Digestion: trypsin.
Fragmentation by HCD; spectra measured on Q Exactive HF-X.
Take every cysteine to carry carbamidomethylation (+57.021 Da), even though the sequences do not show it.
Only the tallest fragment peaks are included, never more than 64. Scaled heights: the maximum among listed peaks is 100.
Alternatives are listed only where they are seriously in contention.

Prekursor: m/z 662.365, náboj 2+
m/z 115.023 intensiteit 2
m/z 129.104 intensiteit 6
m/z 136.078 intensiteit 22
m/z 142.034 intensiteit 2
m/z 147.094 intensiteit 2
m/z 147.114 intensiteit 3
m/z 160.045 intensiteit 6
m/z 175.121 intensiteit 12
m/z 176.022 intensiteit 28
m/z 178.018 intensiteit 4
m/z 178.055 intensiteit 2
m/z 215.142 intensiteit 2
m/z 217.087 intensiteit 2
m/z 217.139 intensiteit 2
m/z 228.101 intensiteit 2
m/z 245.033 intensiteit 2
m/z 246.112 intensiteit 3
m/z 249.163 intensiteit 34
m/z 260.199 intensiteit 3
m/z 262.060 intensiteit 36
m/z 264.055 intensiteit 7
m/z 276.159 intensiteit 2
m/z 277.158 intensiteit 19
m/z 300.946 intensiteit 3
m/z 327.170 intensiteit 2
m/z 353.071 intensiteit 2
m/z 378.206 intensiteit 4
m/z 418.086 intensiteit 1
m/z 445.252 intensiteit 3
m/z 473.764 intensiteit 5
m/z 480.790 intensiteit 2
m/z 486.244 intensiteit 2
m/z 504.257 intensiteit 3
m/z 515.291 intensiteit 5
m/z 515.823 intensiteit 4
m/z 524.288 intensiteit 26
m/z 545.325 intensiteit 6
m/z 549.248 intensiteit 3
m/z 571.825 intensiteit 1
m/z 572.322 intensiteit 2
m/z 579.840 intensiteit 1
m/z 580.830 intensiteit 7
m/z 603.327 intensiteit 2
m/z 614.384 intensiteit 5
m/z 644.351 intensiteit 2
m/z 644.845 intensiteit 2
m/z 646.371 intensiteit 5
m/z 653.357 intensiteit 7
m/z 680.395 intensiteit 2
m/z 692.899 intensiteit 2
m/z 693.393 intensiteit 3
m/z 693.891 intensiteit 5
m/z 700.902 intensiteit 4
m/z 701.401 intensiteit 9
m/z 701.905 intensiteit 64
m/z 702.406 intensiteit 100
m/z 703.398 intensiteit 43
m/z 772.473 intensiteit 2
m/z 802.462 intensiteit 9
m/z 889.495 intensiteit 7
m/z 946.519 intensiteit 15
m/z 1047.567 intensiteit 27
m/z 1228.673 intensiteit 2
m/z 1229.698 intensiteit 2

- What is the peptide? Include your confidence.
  {"YLTGSVGTGANKR": "99%"}

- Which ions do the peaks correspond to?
  136.08,imm. Y
175.12,y1
215.14,internal LT
228.10,internal TGS-H2O
246.11,internal TGS
249.16,a2
277.16,b2
378.21,b3
445.25,y9²⁺
473.76,y10²⁺
504.26,b5-H2O
524.29,y11²⁺
545.33,y5
571.83,y12-H2O²⁺
572.32,y12-NH3²⁺
580.83,y12²⁺
603.33,b6-H2O
646.37,y6
653.36,prec-H2O²⁺
703.40,y7
802.46,y8
889.50,y9
946.52,y10
1047.57,y11

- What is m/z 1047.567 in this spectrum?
  Identity of m/z 1047.567: y11 - the last 11 residues (TGSVGTGANKR), charge 1+.